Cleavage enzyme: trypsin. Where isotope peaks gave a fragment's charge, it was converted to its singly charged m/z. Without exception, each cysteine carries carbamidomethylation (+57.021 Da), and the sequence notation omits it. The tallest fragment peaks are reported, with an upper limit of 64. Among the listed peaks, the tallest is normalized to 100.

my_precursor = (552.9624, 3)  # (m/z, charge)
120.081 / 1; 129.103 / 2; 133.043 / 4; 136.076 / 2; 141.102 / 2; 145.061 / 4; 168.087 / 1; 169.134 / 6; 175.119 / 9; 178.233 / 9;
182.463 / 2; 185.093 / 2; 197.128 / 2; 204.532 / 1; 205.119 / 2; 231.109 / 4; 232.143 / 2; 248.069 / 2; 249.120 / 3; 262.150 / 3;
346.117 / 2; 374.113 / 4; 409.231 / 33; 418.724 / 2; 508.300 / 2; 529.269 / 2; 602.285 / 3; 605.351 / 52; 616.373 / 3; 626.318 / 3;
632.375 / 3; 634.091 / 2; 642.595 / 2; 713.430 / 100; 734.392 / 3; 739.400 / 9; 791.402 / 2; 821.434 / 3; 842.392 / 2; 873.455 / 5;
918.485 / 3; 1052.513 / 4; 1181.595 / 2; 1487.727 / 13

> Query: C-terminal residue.
Arginine [R].

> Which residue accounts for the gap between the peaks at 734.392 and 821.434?
Delta = 87.042; match: serine (S) (residue mass 87.032).

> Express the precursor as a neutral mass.
1655.865 Da, found by subtracting 1.00728 from the m/z and multiplying the difference by 3.

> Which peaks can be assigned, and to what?
175.119: y1 +R
409.231: y3 +PH
205.119: y3 2+
508.300: y4 +V
605.351: y5 +P
734.392: y6 +E
821.434: y7 +S
918.485: y8 +P
739.400: b7
418.724: b8 2+ +P
1052.513: b10 +SE
626.318: int PDKVDA

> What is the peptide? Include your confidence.
1. LPDKVDAPSEPVPHR | almost certain, 99%

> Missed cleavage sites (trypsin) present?
Number missed: 1, directly after K4.